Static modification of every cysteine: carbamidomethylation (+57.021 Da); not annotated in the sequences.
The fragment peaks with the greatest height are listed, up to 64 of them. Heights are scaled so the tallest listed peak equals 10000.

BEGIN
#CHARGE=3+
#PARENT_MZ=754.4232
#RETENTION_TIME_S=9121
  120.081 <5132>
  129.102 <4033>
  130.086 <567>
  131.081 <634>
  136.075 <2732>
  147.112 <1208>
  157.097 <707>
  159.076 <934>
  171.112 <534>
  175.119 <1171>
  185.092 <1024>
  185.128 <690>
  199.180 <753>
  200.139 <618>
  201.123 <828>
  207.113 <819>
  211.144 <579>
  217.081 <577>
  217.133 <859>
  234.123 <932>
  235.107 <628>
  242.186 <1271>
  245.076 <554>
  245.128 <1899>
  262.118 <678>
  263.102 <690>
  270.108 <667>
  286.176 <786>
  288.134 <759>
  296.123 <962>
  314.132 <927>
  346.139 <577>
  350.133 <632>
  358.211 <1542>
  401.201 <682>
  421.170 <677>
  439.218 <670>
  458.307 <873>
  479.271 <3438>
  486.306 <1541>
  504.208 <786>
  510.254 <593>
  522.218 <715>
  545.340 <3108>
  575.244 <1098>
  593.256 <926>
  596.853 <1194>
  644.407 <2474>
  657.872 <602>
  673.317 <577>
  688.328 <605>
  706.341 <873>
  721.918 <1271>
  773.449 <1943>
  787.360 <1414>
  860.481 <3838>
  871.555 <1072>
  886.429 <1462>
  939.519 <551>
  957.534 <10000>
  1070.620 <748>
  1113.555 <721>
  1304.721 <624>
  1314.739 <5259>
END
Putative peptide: not identified
Measured neutral mass: 2260.248 Da

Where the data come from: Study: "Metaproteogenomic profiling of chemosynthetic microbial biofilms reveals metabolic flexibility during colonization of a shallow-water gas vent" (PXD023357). Recorded for this sample: organism: microbial mat metagenome (Epsilon- and Gammaproteobacteria); material: filamentous microbial biofilm; setting: shallow-water marine gas vent, about 3 m depth; extract: total protein, Laemmli buffer and urea, in-gel trypsin digest; method: label-free nanoLC-MS/MS, C18, Q Exactive HF, data-dependent acquisition. The sample was digested using trypsin.